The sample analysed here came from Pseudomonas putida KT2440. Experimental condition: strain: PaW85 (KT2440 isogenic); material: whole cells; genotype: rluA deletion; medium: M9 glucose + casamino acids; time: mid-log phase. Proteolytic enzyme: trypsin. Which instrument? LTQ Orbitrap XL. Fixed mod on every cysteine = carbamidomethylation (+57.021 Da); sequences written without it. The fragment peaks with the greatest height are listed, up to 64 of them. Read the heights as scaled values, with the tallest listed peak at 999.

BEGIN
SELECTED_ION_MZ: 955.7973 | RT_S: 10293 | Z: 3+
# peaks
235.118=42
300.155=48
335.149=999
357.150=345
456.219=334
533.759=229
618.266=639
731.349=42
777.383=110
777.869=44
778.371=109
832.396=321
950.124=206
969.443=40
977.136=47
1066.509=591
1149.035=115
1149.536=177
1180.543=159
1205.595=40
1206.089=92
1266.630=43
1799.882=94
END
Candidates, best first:
  NNQVIHASVTEFMTLNPHTIPADCR (0.90)
Elemental formula: C122H193N37O39S2
Calculated mass: 2864.3698 Da
Precursor error: +0.1 ppm
Matched intensity: 95%
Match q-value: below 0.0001
Neutral mass: 2864.370 Da
Residues whose order the peaks leave open: N1-Q3, H6-L15, P21-D23, C24-R25
Labelled peaks: y2 335.149, y5 618.266, y6 731.349, y7 832.396, y8 969.443, y9 1066.509, y9^2+ 533.759, y10 1180.543, y20^2+ 1149.035, y21^2+ 1205.595, b3 357.150, b4 456.219, b16 1799.882, b14-H2O^2+ 777.869, b14-NH3^2+ 778.371, precursor-NH3^3+ 950.124, internal-PH 235.118, y20^2+ iso1 1149.536, y21^2+ iso1 1206.089